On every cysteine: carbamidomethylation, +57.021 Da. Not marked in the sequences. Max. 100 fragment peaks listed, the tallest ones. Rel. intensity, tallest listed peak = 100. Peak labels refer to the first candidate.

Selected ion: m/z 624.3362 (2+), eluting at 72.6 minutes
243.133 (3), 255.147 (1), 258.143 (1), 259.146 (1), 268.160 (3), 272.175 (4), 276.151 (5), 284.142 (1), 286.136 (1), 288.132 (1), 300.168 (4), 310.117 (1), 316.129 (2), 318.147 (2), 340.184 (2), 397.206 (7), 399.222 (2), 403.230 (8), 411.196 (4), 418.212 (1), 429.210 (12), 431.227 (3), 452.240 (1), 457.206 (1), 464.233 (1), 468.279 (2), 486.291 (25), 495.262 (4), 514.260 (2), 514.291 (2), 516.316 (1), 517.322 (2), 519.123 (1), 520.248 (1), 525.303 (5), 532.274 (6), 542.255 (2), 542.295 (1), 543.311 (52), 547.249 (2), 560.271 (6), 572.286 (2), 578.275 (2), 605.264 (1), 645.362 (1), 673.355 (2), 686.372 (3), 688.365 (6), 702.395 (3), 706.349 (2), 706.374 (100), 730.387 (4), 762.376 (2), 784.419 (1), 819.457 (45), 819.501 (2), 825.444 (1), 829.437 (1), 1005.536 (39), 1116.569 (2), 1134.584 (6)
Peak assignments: 276.151 is y_2 | 486.291 is y_4 | 543.311 is y_5 | 706.374 is y_6 | 819.457 is y_7 | 1005.536 is y_8 | 1134.584 is y_9 | 243.133 is b_2 | 429.210 is b_3 | 542.295 is b_4 | 762.376 is b_6 | 258.143 is y_2-H2O | 468.279 is y_4-H2O | 525.303 is y_5-H2O | 688.365 is y_6-H2O | 1116.569 is y_9-H2O | 411.196 is b_3-H2O | 272.175 is int(WL-CO) | 288.132 is int(EW-CO) | 300.168 is int(WL) | 316.129 is int(EW) | 340.184 is int(PLE) | 397.206 is int(GPLE) | 431.227 is int(LYGP)
Matches:
1. LEWLYGPLEK: 0.99
PTMs: none
Calculated monoisotopic mass: 1246.6598 Da
Precursor error: -1.5 ppm
Matched intensity: 81%
Observed mass: 1246.658 Da
Residues whose order the peaks leave open: P7-L8, E9-K10

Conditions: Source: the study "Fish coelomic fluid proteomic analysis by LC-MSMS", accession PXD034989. Peptides were produced with trypsin as the protease. Instrument for these spectra: timsTOF Pro.